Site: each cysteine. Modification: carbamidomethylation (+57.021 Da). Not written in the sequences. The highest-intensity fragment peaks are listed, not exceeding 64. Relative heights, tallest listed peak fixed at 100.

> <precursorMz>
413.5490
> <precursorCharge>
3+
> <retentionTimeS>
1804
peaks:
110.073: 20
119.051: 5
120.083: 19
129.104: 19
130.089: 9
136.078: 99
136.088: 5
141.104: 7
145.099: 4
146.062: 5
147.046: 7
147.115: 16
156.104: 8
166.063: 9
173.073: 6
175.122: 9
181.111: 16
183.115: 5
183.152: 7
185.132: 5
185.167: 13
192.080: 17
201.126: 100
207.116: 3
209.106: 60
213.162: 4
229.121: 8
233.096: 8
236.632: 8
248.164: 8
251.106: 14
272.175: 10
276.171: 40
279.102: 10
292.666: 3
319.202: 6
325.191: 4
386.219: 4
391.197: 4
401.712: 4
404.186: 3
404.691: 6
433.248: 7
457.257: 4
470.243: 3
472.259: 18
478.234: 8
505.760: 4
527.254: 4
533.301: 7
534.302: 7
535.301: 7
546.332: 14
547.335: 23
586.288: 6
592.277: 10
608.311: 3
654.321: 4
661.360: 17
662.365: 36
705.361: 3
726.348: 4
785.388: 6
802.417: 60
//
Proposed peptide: DIAHPINSDTR (99%)
Mods: none; Formula: C51H83N17O19; Calculated mass: 1237.6051 Da; Error: +16.2 ppm; Explained intensity: 33%; Cleavages seen: 9 of 10; Protein match: Putative septation protein SpoVG (spoVG, A0A2X0PUR9); Species: Brochothrix thermosphacta
Ions assigned:
- 175.122: y1 +R
- 276.171: y2 +T
- 391.197: y3 +D
- 478.234: y4 +S
- 592.277: y5 +N
- 705.361: y6 +I
- 802.417: y7 +P
- 401.712: y7^2
- 470.243: y8^2 +H
- 505.760: y9^2 +A
- 229.121: b2 +DI
- 785.388: y7-NH3
- 201.126: a2
- 325.191: int PIN
- 527.254: int PINSD
- 110.073: imm H

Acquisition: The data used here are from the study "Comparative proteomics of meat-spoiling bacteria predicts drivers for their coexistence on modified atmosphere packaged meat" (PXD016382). Conditions of this sample: material: bacterial cells; medium: meat simulation medium; time: exponential growth phase. The protease used was trypsin. Instrument: Q Exactive HF-X (fragmentation by HCD).